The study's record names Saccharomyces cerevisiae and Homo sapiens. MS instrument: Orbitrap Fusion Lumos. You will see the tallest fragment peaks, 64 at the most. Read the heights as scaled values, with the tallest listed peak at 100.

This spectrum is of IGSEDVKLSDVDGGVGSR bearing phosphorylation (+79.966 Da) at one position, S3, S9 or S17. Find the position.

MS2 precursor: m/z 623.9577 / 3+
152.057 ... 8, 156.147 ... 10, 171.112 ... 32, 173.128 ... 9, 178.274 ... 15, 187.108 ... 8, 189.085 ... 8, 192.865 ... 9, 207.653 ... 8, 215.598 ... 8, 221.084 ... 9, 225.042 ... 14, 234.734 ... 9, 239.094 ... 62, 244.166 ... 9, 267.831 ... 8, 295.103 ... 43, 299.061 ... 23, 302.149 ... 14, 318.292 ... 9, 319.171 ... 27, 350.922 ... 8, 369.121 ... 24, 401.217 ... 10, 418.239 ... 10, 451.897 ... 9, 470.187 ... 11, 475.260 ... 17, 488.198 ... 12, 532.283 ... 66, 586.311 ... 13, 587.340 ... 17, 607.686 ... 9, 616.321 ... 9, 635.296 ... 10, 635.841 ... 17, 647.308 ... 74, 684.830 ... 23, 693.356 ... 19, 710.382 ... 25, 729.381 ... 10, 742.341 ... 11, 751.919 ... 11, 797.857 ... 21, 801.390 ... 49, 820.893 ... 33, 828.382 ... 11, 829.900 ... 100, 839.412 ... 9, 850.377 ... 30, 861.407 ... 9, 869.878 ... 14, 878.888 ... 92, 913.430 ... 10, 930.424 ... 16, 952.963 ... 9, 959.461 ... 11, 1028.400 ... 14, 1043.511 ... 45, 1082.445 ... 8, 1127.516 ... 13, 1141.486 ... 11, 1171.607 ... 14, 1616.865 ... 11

Ion(s) y13²⁺ at 684.830, y10 at 1028.400 and y11 at 1141.486: match for S9, no match for S3. The ion evidence from y3 at 319.171, y6 at 532.283 and y7 at 647.308 matches a modified S9 and not a modification on S17. The peptide is IGSEDVKLS(ph)DVDGGVGSR; the site is S9.

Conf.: 99%
Identified fragments: 829.900 -> y17-H3PO4²⁺ | 878.888 -> y17²⁺ | 647.308 -> y7 | 532.283 -> y6 | 801.390 -> y16-H3PO4²⁺ | 1043.511 -> y11-H3PO4 | 171.112 -> b2 | 850.377 -> y16²⁺ | 319.171 -> y3 | 684.830 -> y13²⁺ | 797.857 -> y15-H2O²⁺ | 693.356 -> y14-H3PO4²⁺ | 635.841 -> y13-H3PO4²⁺ | 475.260 -> y5 | 930.424 -> y10-H3PO4 | 1028.400 -> y10 | 869.878 -> y17-H2O²⁺ | 1171.607 -> y12-H3PO4 | 586.311 -> y12-H3PO4²⁺ | 1141.486 -> y11 | 742.341 -> y14²⁺ | 729.381 -> b7 | 635.296 -> y12²⁺ | 418.239 -> y4 | 401.217 -> y4-NH3 | 861.407 -> y9